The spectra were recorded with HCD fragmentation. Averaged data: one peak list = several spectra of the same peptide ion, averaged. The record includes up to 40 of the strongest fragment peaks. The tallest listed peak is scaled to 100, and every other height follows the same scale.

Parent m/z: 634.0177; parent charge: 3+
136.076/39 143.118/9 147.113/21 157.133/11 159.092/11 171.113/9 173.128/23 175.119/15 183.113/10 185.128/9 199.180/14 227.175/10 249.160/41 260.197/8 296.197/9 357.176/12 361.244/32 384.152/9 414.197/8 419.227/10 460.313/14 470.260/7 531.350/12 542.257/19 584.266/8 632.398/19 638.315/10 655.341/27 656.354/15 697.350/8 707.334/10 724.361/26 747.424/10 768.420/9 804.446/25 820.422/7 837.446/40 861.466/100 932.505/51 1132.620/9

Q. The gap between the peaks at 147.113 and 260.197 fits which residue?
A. Observed difference: 113.084. Matching residue: leucine or isoleucine (L/I). Residue mass: 113.084.

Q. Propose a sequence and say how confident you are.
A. LGQDQLLSLAGGDTAVTIK 0.99

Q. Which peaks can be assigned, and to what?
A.
y1 147.11
y2 260.20
y3 361.24
y4 460.31
y5 531.35
y6 632.40
y7 747.42
y8 804.45
y9 861.47
y10 932.51
y12 1132.62
b2 171.11
b4 414.20
b5 542.26
b6 655.34
b7 768.42
b6-NH3 638.32
b8-H2O 837.45
a2 143.12
int LA-CO 157.13
int LA 185.13
int LL-CO 199.18
int LL 227.18
int DQL 357.18
int DQLL 470.26
b6 iso1 656.35

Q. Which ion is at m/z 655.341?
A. Ion b6 is the peak at m/z 655.341: the first 6 residues (LGQDQL), charge 1+.

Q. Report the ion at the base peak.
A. m/z 861.466: y9, the last 9 residues (GGDTAVTIK), charge 1+.